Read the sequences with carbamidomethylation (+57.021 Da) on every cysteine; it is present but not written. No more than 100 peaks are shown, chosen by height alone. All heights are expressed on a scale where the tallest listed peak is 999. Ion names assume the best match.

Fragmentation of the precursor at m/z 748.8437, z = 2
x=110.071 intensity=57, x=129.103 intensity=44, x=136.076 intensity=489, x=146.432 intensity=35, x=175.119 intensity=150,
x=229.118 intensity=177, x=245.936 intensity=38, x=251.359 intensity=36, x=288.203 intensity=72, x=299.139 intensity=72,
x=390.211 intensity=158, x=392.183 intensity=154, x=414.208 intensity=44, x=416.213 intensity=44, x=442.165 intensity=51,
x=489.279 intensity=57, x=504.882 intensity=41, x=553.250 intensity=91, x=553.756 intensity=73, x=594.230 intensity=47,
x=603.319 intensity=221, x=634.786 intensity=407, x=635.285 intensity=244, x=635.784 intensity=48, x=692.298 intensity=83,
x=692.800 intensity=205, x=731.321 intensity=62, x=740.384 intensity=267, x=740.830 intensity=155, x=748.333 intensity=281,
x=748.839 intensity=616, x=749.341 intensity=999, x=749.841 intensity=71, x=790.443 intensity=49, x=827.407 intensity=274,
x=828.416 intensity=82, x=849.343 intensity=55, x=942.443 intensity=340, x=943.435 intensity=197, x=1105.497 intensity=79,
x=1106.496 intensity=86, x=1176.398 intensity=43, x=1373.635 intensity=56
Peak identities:
175.12 → y1+
390.21 → y3+
489.28 → y4+
603.32 → y5+
740.38 → y6+
827.41 → y7+
414.21 → y7++
942.44 → y8+
1105.50 → y9+
553.25 → y9++
634.79 → y10++
692.30 → y11++
229.12 → b2+
392.18 → b3+
748.84 → precursor++
110.07 → imm. H
136.08 → imm. Y
553.76 → y9++ isotope
635.29 → y10++ isotope
635.78 → y10++ 2nd isotope
749.34 → precursor++ isotope
749.84 → precursor++ 2nd isotope
828.42 → y7+ isotope
1106.50 → y9+ isotope
Putative peptide: LDYYDSHNVNTR (prob. 99%)
Modifications: none | Molecular formula: C64H93N19O23 | Mass error: +2.5 ppm | Cleavages seen: 10 of 11 | Protein match: Alpha-actinin-4 (ACTN4, O43707) | Precursor neutral mass: 1495.673 Da

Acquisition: This sample is of Homo sapiens origin. Sample details: method: Q Exactive, LC-MS/MS. Fragmentation was done with HCD.